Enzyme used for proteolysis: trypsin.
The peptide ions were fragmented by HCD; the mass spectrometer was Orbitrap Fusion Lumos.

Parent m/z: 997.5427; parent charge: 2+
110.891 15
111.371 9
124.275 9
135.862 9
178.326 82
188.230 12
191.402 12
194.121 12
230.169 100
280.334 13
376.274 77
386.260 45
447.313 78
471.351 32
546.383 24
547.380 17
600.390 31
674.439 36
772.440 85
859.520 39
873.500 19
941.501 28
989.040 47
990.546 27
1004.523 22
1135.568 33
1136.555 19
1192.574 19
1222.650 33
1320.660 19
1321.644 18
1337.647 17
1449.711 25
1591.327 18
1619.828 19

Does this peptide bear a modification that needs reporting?
Yes. Present: a TMT 6/10/11-plex tag on K2 and a TMT 6/10/11-plex tag on K14.

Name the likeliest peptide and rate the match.
LK(tmt)EGDTMMGQQVAK(tmt) [confident]

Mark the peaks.
* 230.17 = whole tag
* 376.27 = y1
* 447.31 = y2
* 471.35 = b2
* 546.38 = y3
* 600.39 = b3
* 674.44 = y4
* 772.44 = b5
* 859.52 = y6
* 873.50 = b6
* 989.04 = p-NH3 2+
* 990.55 = y7
* 1004.52 = b7
* 1135.57 = b8
* 1192.57 = b9
* 1222.65 = y9
* 1320.66 = b10

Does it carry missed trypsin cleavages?
The missed-cleavage count is 1, with no cut after K2.

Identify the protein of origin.
Prostaglandin reductase 1 (PTGR1, Q14914), residues 57 to 70.